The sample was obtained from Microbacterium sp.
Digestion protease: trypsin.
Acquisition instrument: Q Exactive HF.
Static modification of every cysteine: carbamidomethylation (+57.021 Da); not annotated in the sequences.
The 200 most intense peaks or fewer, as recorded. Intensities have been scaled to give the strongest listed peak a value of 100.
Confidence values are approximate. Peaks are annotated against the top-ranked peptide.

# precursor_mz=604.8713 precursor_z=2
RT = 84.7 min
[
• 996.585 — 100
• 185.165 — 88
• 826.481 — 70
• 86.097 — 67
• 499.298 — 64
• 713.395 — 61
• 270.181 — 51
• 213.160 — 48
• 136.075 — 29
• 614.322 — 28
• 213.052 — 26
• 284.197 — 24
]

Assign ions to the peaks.
499.298 (y(5)), 614.322 (y(6) +D), 713.395 (y(7) +V), 826.481 (y(8) +L), 996.585 (y(10) +GL), 213.160 (b(2) +VL), 270.181 (b(3) +G), 185.165 (a(2)), 284.197 (internal LGL), 86.097 (imm(L/I))

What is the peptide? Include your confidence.
VLGLLVDGAPVR
Confidence in the match: very strong

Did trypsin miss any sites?
It has none.

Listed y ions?
y5, y6, y7, y8 and y10.

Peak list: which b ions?
b2 and b3.